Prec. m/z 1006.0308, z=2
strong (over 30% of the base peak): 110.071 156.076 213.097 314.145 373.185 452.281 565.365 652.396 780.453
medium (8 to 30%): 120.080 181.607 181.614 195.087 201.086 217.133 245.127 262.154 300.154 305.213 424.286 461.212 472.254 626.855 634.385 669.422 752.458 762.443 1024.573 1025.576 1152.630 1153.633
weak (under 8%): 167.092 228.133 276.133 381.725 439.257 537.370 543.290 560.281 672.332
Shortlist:
  (tmtpro)-FLSQPFQVAEVFTGH [99%]
Elemental formula: C89[13C]7H140N20[15N]2O25
Precursor error: -3.2 ppm
Explained intensity: 91%
Bonds covered: 11 of 14
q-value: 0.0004
Protein's organism: Homo sapiens
Measured neutral mass: 2010.047 Da
Specificity: one end was not made by the enzyme
Ion assignments:
156.08,y1+
213.10,y2+
314.15,y3+
461.21,y4+
560.28,y5+
452.28,b1+
565.37,b2+
652.40,b3+
780.45,b4+
1024.57,b6+
1152.63,b7+
195.09,y2-H2O+
634.39,b3-H2O+
762.44,b4-H2O+
424.29,a1+
537.37,a2+
752.46,a4+
201.09,internal-AE
217.13,internal-PF-CO
228.13,internal-QV
245.13,internal-PF
276.13,internal-FQ
300.15,internal-VAE
373.19,internal-QPF
472.25,internal-PFQV
543.29,internal-PFQVA
672.33,internal-PFQVAE
110.07,imm(H)
120.08,imm(F)
305.21,cleaved tag
1025.58,b6+ 13C
1153.63,b7+ 13C

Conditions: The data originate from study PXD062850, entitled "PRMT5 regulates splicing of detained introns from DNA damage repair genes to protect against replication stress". The sample was prepared from Homo sapiens. Sample conditions: material: Merkel cell carcinoma cells. The proteins had been digested by trypsin. Spectra from Orbitrap Eclipse, fragmentation method HCD.